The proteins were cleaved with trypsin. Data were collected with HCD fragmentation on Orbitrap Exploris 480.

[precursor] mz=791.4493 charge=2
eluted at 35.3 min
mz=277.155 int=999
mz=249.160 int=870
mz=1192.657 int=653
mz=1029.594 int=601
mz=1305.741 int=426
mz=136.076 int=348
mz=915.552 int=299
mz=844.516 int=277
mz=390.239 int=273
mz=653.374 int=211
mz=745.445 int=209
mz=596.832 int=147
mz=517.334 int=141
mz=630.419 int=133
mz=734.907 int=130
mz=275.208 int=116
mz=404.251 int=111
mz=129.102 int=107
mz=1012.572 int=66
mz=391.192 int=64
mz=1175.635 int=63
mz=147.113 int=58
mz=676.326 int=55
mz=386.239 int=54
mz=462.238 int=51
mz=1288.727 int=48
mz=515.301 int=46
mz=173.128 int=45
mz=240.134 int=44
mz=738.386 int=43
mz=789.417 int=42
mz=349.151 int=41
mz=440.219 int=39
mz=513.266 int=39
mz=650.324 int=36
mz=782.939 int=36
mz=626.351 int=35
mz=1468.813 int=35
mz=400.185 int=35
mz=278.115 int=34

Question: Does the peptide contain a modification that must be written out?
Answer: None.

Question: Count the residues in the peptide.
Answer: Residue count: 13.

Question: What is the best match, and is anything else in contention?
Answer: LYLYNAVDIIEKK
How sure: 0.99
Other contenders: none found

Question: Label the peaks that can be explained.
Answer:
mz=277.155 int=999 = b2
mz=249.160 int=870 = a2
mz=1192.657 int=653 = y10
mz=1029.594 int=601 = y9
mz=1305.741 int=426 = y11
mz=136.076 int=348 = Y immonium
mz=915.552 int=299 = y8
mz=844.516 int=277 = y7
mz=390.239 int=273 = b3
mz=653.374 int=211 = y11^2
mz=745.445 int=209 = y6
mz=596.832 int=147 = y10^2
mz=517.334 int=141 = y4
mz=630.419 int=133 = y5
mz=734.907 int=130 = y12^2
mz=275.208 int=116 = y2
mz=404.251 int=111 = y3
mz=129.102 int=107 = y1-H2O
mz=1012.572 int=66 = y9-NH3
mz=391.192 int=64 = unassigned
mz=1175.635 int=63 = y10-NH3
mz=147.113 int=58 = y1
mz=676.326 int=55 = unassigned
mz=386.239 int=54 = y3-H2O
mz=462.238 int=51 = int. LYNA
mz=1288.727 int=48 = y11-NH3
mz=515.301 int=46 = y9^2
mz=173.128 int=45 = unassigned
mz=240.134 int=44 = unassigned
mz=738.386 int=43 = b6
mz=789.417 int=42 = unassigned
mz=349.151 int=41 = int. YNA
mz=440.219 int=39 = int. YLY
mz=513.266 int=39 = unassigned
mz=650.324 int=36 = b5-NH3
mz=782.939 int=36 = precursor-NH3^2
mz=626.351 int=35 = unassigned
mz=1468.813 int=35 = y12
mz=400.185 int=35 = int. NAVD
mz=278.115 int=34 = int. YN

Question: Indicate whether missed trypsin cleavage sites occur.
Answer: Uncut after K12; total 1.

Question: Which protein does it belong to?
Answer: Butyryl-CoA dehydrogenase (Celly_2543, F0RIL6, Cellulophaga lytica), residues 538 to 550.

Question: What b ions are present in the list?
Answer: b2, b3 and b6.